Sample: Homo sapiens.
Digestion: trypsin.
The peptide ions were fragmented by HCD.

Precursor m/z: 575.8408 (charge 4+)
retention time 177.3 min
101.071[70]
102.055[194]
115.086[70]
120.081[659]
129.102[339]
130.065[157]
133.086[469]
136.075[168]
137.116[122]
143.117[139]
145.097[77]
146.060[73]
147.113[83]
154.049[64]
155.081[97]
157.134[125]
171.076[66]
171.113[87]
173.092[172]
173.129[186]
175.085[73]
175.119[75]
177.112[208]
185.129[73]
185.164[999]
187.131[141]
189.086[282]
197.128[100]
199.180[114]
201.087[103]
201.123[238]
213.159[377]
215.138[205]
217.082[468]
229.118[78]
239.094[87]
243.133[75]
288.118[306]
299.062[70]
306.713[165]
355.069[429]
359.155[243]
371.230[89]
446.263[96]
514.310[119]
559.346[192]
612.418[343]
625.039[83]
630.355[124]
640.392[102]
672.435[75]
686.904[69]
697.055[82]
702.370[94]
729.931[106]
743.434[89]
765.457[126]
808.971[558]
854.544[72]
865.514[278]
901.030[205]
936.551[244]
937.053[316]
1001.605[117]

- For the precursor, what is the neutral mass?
  Applying (m/z − 1.00728) × 4 yields 2299.334 Da.

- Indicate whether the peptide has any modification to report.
  None.

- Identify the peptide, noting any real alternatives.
  - VLSEAAISASLEKFEIPVKIR, 99%

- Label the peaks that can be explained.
  102.055 [imm(E)], 120.081 [imm(F)], 175.119 [y1], 185.164 [a2], 213.159 [b2], 288.118 [int. SEA], 306.713 [y5++], 359.155 [int. SEAA], 371.230 [int. LEK], 612.418 [y5], 729.931 [y12++], 765.457 [y13++], 808.971 [y14++], 854.544 [y7], 865.514 [y15++], 901.030 [y16++], 936.551 [y17++], 937.053 [y17++ isotope], 1001.605 [y8]